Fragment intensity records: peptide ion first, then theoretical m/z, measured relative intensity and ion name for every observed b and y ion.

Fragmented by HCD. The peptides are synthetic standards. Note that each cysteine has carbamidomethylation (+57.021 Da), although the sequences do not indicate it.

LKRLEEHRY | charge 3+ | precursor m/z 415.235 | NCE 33
<pre>
182.081   1 y1
199.647   1 b3++
238.124   5 y3++
302.646   2 y4++
320.711   1 b5++
338.182   5 y2
385.232   1 b6++
398.287   3 b3
423.709   1 y6++
453.761   2 b7++
475.241   22 y3
501.759   22 y7++
511.371   1 b4
531.812   1 b8++
565.807   100 y8++
604.284   9 y4
640.414   3 b5
733.326   4 y5
769.457   2 b6
846.410   5 y6
906.516   1 b7
</pre>

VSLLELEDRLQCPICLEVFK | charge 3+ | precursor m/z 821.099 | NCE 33
<pre>
147.113   40 y1
187.108   23 b2
294.181   43 y2
300.192   23 b3
393.250   31 y3
781.913   26 y12++
795.407   30 y6
839.426   23 y13++
903.948   69 y14++
960.490   62 y15++
1005.544   45 y8
1025.011   100 y16++
1081.553   44 y17++
1138.095   23 y18++
1181.611   34 y19++
</pre>

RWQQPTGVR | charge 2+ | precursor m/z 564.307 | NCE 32
<pre>
175.119   100 y1
300.156   2 b4++
331.209   7 y3
343.188   6 b2
399.206   6 b6++
427.717   4 b7++
471.246   14 b3
529.309   22 y5
599.305   42 b4
657.368   10 y6
785.426   20 y7
797.405   13 b6
854.427   31 b7
953.495   35 b8
971.506   48 y8
</pre>